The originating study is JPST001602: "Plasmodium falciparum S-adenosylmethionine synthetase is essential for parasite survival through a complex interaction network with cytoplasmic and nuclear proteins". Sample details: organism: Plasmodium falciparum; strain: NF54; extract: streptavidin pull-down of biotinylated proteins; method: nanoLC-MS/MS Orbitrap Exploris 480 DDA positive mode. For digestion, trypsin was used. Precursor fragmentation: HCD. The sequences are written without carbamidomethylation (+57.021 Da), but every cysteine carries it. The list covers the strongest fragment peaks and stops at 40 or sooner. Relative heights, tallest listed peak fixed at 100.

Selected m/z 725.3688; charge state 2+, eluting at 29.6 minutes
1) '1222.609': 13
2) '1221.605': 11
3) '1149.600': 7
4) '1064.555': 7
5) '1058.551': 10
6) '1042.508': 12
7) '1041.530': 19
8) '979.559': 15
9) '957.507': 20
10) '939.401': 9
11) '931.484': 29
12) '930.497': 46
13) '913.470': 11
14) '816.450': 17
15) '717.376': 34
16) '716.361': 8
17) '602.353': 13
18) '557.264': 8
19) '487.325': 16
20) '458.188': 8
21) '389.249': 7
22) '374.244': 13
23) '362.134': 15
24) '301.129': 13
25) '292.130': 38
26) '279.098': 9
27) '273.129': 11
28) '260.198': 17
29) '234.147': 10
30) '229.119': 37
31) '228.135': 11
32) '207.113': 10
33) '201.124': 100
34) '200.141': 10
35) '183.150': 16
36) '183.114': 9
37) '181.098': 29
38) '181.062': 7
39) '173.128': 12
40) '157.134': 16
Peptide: DIYQNVDDLNIK (99%)
Calculated mass: 1448.7147 Da; Mass error: +5.7 ppm; Explained intensity: 61%; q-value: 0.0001; Observed mass: 1448.723 Da
Fragment matches: {"int(LN-CO)": 200.141, "a2": 201.124, "int(LN)": 228.135, "b2": 229.119, "y2": 260.198, "int(YQ)": 292.130, "y3": 374.244, "int(DDLN)": 458.188, "y4": 487.325, "y5": 602.353, "parent-H2O^2": 716.361, "y6": 717.376, "y7": 816.450, "y8-NH3": 913.470, "y8": 930.497, "y9-NH3": 1041.530, "y9": 1058.551, "y10": 1221.605, "y10+i": 1222.609}